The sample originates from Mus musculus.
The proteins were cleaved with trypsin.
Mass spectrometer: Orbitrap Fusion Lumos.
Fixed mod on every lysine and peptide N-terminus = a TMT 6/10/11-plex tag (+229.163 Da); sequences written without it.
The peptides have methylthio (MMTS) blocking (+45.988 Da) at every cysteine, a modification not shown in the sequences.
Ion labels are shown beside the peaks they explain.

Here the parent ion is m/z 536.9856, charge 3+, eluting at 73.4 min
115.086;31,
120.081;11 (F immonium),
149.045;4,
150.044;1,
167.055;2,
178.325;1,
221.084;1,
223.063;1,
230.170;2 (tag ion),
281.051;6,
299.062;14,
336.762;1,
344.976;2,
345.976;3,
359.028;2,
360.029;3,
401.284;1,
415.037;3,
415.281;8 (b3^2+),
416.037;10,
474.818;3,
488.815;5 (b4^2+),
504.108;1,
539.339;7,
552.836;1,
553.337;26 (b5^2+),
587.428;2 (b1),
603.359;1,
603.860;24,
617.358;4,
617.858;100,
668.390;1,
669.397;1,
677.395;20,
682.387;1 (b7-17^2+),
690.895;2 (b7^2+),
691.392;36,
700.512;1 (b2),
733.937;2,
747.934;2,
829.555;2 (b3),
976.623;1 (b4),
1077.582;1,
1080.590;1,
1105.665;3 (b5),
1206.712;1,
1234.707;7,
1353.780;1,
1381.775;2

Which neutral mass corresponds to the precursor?
1607.935 Da [(m/z − 1.00728) × 3].

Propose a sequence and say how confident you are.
{"KIEFEQFLP": 0.99}